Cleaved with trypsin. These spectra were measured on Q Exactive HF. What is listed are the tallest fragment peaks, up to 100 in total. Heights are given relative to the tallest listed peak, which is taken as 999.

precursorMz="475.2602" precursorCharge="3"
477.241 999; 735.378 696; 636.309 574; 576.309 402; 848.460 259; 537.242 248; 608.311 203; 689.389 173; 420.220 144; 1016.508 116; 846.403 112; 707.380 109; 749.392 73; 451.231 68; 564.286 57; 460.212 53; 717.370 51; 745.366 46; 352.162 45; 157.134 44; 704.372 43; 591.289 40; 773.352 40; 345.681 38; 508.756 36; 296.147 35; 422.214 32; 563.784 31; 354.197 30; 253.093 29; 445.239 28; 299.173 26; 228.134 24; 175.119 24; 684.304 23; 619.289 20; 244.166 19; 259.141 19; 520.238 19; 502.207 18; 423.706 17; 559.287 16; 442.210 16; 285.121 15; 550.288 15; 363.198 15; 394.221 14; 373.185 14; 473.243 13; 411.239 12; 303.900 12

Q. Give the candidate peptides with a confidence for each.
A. GQVHDVVLVGGSTR
Match confidence: very high
Lower-ranked matches: none

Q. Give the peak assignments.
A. 175.119 is y1; 228.134 is internal QV; 253.093 is internal HD; 259.141 is y2-NH3; 352.162 is internal VHD; 363.198 is y3; 394.221 is a4; 420.220 is y4; 422.214 is b4; 451.231 is internal VHDV; 460.212 is y5-NH3; 477.241 is y5; 537.242 is b5; 559.287 is y6-NH3; 576.309 is y6; 608.311 is a6; 636.309 is b6; 689.389 is y7; 707.380 is a7; 717.370 is b7-H2O; 735.378 is b7; 848.460 is b8

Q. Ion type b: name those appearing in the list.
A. b4, b5, b6, b7 and b8.

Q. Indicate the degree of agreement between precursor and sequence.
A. The theoretical m/z is 475.2599, which gives an error of +0.6 ppm.